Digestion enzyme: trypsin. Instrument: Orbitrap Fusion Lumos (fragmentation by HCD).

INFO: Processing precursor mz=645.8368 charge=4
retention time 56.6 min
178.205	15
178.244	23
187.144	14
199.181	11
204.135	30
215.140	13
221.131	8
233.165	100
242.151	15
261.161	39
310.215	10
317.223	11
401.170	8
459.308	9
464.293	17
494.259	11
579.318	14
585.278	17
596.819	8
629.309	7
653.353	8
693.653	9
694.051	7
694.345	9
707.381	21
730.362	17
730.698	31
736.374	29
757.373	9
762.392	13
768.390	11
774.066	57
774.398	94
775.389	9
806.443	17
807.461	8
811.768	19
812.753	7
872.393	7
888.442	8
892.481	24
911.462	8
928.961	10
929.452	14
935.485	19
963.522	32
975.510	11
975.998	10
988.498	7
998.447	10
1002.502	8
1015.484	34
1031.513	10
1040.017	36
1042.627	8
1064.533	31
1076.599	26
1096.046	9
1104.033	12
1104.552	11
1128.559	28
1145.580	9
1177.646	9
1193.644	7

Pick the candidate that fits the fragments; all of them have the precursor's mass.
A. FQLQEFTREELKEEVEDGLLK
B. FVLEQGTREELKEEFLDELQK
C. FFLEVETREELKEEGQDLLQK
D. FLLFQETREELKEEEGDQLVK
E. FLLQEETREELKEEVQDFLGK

Candidate E. Match counts for b and y ions: 4 for A, 3 for B, 1 for C, 5 for D and 17 for E.

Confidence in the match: 0.99
Labelled peaks:
ion	m/z
y2+	204.135
a2+	233.165
internal-LQ	242.151
b2+	261.161
y3+	317.223
y4+	464.293
y5+	579.318
y10++	596.819
b10-H2O++	629.309
y11++	653.353
y6+	707.381
y18+++	736.374
y19+++	774.066
y19+++ isotope	774.398
y7+	806.443
y20+++	811.768
b15-NH3++	928.961
y8+	935.485
y16++	975.510
y17-NH3++	1031.513
y17++	1040.017
y9+	1064.533
y18++	1104.033
b9-H2O+	1128.559